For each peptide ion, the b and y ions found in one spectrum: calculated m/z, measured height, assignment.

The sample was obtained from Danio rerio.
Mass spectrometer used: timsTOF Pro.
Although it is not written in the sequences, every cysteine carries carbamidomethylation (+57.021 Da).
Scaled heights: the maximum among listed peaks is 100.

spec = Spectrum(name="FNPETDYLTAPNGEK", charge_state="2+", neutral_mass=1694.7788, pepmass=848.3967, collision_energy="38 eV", mz=np.array([262.119, 333.177, 359.171, 488.214, 544.273, 589.262, 615.310, 704.289, 716.357, 829.441, 867.352, 980.436, 992.505, 1107.532, 1152.521, 1208.579, 1337.622, 1434.675]), intensity=np.array([39, 65, 30, 77, 78, 55, 73, 28, 27, 45, 32, 66, 59, 77, 12, 50, 28, 100]), annotation=["b2", "y3", "b3", "b4", "y5", "b5", "y6", "b6", "y7", "y8", "b7", "b8", "y9", "y10", "b10", "y11", "y12", "y13"])

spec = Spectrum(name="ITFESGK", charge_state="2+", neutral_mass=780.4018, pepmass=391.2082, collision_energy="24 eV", mz=np.array([204.134, 291.166, 420.209, 567.277, 635.304, 668.325]), intensity=np.array([27, 45, 100, 75, 15, 69]), annotation=["y2", "y3", "y4", "y5", "b6", "y6"])

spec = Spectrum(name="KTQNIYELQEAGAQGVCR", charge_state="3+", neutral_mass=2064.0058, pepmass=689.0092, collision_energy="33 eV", mz=np.array([310.153, 335.150, 345.671, 358.208, 374.703, 409.701, 434.218, 439.224, 472.251, 474.222, 491.239, 495.766, 538.251, 559.796, 585.336, 619.298, 624.317, 659.314, 659.836, 688.346, 690.335, 723.865, 740.846, 747.357, 748.399, 816.405, 818.394, 854.410, 865.939, 877.441, 918.439, 947.436, 990.525, 1075.495, 1118.584, 1188.579, 1375.685]), intensity=np.array([11, 10, 25, 31, 41, 23, 9, 53, 25, 13, 52, 17, 26, 31, 28, 63, 24, 35, 15, 10, 25, 8, 25, 81, 37, 24, 45, 31, 20, 100, 27, 51, 20, 18, 14, 11, 9]), annotation=["y5++", "y2", "y6++", "b3", "b6++", "y8++", "y3", "b7++", "b4", "y9++", "y4", "b8++", "y10++", "b9++", "b5", "y5", "b10++", "y12++", "b11++", "b12++", "y6", "b13++", "y13++", "y7", "b6", "b15++", "y8", "y15++", "b16++", "b7", "y16++", "y9", "b8", "y10", "b9", "y11", "b12"])

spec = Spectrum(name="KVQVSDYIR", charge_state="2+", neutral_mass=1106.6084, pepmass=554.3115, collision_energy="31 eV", mz=np.array([356.229, 451.266, 455.298, 542.330, 566.293, 653.325, 657.357, 752.394, 820.420, 880.452, 933.504, 979.521]), intensity=np.array([27, 100, 18, 8, 25, 90, 9, 61, 17, 56, 4, 25]), annotation=["b3", "y3", "b4", "b5", "y4", "y5", "b6", "y6", "b7", "y7", "b8", "y8"])

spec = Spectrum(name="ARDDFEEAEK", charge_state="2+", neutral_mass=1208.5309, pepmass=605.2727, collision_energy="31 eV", mz=np.array([276.155, 347.193, 458.199, 476.235, 605.268, 605.278, 734.310, 752.346, 863.353, 867.373, 934.390, 982.400, 1063.433]), intensity=np.array([7, 3, 9, 9, 100, 22, 14, 5, 10, 9, 7, 3, 12]), annotation=["y2", "y3", "b4", "y4", "b5", "y5", "b6", "y6", "b7", "y7", "b8", "y8", "b9"])

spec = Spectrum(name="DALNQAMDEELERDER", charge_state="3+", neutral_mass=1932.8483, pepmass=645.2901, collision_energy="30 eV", mz=np.array([187.071, 300.155, 304.162, 409.212, 414.198, 419.188, 473.733, 538.254, 542.257, 575.290, 595.768, 661.288, 696.807, 744.334, 760.836, 817.416, 817.857, 874.399, 880.376, 946.459, 988.404, 1075.501]), intensity=np.array([17, 23, 5, 25, 26, 28, 23, 31, 14, 12, 29, 51, 78, 10, 58, 6, 100, 62, 13, 11, 5, 5]), annotation=["b2", "b3", "y2", "y6++", "b4", "y3", "y7++", "y8++", "b5", "y4", "y9++", "y10++", "y11++", "b7", "y12++", "y6", "y13++", "y14++", "b15++", "y7", "b9", "y8"])

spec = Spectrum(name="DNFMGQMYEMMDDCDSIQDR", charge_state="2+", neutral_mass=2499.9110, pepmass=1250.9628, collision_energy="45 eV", mz=np.array([230.077, 290.146, 377.146, 418.204, 508.186, 531.289, 565.208, 618.321, 693.266, 733.348, 824.307, 893.378, 987.370, 1008.405, 1116.412, 1123.432, 1247.453, 1254.473, 1378.493, 1385.513, 1514.556, 1677.619]), intensity=np.array([18, 70, 83, 77, 55, 77, 52, 48, 100, 44, 33, 52, 98, 70, 86, 85, 15, 39, 18, 15, 14, 52]), annotation=["b2", "y2", "b3", "y3", "b4", "y4", "b5", "y5", "b6", "y6", "b7", "y7", "b8", "y8", "b9", "y9", "b10", "y10", "b11", "y11", "y12", "y13"])

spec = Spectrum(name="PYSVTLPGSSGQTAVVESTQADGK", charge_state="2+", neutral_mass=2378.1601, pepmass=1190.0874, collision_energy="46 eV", mz=np.array([204.134, 261.123, 319.161, 348.155, 390.198, 447.224, 518.257, 548.271, 619.305, 661.356, 706.337, 758.408, 815.430, 835.379, 902.462, 934.448, 1033.516, 1104.553, 1205.601, 1445.727, 1544.796]), intensity=np.array([47, 62, 28, 55, 19, 38, 75, 39, 14, 42, 38, 53, 16, 69, 67, 33, 53, 100, 33, 14, 53]), annotation=["y2", "b2", "y3", "b3", "y4", "b4", "y5", "b5", "y6", "b6", "y7", "b7", "b8", "y8", "b9", "y9", "y10", "y11", "y12", "b15", "b16"])

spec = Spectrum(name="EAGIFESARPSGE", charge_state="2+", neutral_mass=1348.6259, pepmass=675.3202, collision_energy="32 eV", mz=np.array([258.108, 292.114, 371.193, 389.167, 518.261, 545.268, 616.305, 647.304, 703.337, 734.336, 805.373, 832.380, 961.474, 979.448, 1092.532, 1149.553]), intensity=np.array([38, 29, 48, 70, 75, 64, 55, 18, 100, 24, 27, 96, 59, 80, 6, 20]), annotation=["b3", "y3", "b4", "y4", "b5", "y5", "y6", "b6", "y7", "b7", "b8", "y8", "b9", "y9", "y10", "y11"])

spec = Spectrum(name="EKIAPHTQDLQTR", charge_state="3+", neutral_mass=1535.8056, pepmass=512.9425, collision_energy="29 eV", mz=np.array([258.145, 276.167, 371.229, 380.701, 389.216, 404.225, 431.225, 442.266, 453.246, 499.754, 510.759, 517.309, 539.319, 548.281, 567.301, 583.799, 631.330, 632.336, 640.341, 681.854, 704.389, 760.395, 861.442, 998.501, 1020.511, 1095.554]), intensity=np.array([9, 11, 9, 16, 19, 37, 13, 13, 11, 40, 11, 52, 7, 100, 3, 51, 18, 17, 30, 15, 12, 15, 40, 12, 14, 14]), annotation=["b2", "y2", "b3", "y6++", "b7++", "y3", "y7++", "b4", "b8++", "y8++", "b9++", "y4", "b5", "y9++", "b10++", "y10++", "b11++", "y5", "y11++", "b12++", "y12++", "y6", "y7", "y8", "b9", "y9"])

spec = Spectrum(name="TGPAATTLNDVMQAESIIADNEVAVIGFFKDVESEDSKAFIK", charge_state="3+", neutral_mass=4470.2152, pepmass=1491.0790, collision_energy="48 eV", mz=np.array([398.203, 478.302, 600.299, 693.429, 713.383, 827.426, 942.453, 1065.560]), intensity=np.array([100, 66, 69, 31, 69, 31, 41, 41]), annotation=["b5", "y4", "b7", "y6", "b8", "b9", "b10", "y19++"])

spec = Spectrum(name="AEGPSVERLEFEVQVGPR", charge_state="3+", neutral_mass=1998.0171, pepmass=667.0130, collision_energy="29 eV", mz=np.array([201.087, 258.108, 272.172, 278.664, 328.198, 329.193, 355.161, 392.719, 428.262, 466.253, 530.775, 534.770, 541.262, 556.320, 608.304, 655.389, 665.367, 670.304, 672.825, 722.359, 729.889, 779.423, 784.431, 786.389, 822.939, 826.405, 835.923, 871.465, 899.976, 931.500, 939.489, 964.497, 1060.542, 1068.532, 1173.626]), intensity=np.array([42, 47, 40, 28, 38, 100, 43, 30, 53, 36, 64, 25, 31, 52, 19, 48, 50, 15, 51, 50, 57, 26, 32, 7, 52, 18, 29, 35, 45, 18, 26, 46, 17, 16, 22]), annotation=["b2", "b3", "y2", "y5++", "y6++", "y3", "b4", "y7++", "y4", "y8++", "y9++", "b10++", "b6", "y5", "b11++", "y6", "y11++", "b7", "b12++", "b13++", "y12++", "y13++", "y7", "b14++", "y14++", "b8", "b15++", "y15++", "y16++", "y8", "b9", "y17++", "y9", "b10", "y10"])